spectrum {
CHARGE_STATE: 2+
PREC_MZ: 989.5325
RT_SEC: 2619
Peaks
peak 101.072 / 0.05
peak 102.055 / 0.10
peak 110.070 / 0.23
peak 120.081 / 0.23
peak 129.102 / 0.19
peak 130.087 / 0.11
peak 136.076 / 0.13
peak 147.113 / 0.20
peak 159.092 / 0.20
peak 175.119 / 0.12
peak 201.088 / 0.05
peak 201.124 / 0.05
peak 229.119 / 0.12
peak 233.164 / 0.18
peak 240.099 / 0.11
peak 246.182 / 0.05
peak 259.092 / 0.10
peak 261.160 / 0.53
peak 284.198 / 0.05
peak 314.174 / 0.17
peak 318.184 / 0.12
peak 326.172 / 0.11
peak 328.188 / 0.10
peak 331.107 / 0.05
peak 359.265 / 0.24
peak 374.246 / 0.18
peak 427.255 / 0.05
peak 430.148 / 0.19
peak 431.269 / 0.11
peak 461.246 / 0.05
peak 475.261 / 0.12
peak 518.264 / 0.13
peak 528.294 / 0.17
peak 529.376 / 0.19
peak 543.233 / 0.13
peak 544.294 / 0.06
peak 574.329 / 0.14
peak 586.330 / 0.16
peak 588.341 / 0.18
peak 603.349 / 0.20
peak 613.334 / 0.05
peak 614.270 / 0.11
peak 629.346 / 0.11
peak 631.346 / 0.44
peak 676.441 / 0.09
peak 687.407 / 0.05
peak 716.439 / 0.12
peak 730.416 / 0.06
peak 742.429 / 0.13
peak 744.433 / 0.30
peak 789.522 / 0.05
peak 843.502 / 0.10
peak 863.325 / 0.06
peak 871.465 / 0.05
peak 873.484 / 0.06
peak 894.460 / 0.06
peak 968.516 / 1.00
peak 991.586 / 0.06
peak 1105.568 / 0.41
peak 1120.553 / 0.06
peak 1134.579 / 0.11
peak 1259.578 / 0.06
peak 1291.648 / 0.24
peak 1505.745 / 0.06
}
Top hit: IFIVDVWHPELTPQQR
Match confidence: 99%
Mods: none
Precursor mass error: +1.6 ppm
Matched intensity: 49%
Bonds covered: 12 of 15
Protein match: Aspartyl/asparaginyl beta-hydroxylase (ASPH, Q12797)
Taxon: Homo sapiens
Precursor neutral mass: 1977.050 Da
Order not fixed by the main ion series: I1-F2, P13-Q15
Peak assignments: imm. Q = 101.072 | imm. E = 102.055 | imm. H = 110.070 | imm. F = 120.081 | imm. W = 159.092 | y1 = 175.119 | a2 = 233.164 | b2 = 261.160 | int(VDV) = 314.174 | int(IVD) = 328.188 | b3 = 374.246 | int(IVDV) = 427.255 | y4 = 528.294 | y9-H2O(2+) = 544.294 | b5 = 588.341 | y5 = 629.346 | b6 = 687.407 | y6 = 742.429 | y7 = 871.465 | b7 = 873.484 | y8 = 968.516 | y9 = 1105.568 | y10 = 1291.648 | y12 = 1505.745

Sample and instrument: Source species: Homo sapiens. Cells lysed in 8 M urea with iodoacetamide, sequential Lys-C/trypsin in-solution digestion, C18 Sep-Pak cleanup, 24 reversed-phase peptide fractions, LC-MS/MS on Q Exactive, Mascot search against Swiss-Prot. Recorded for this sample: run type: fraction series; strain: MHCC97H; material: cells; health: hepatocellular carcinoma; method: Q Exactive, data-dependent LC-MS/MS. The data were collected using HCD fragmentation.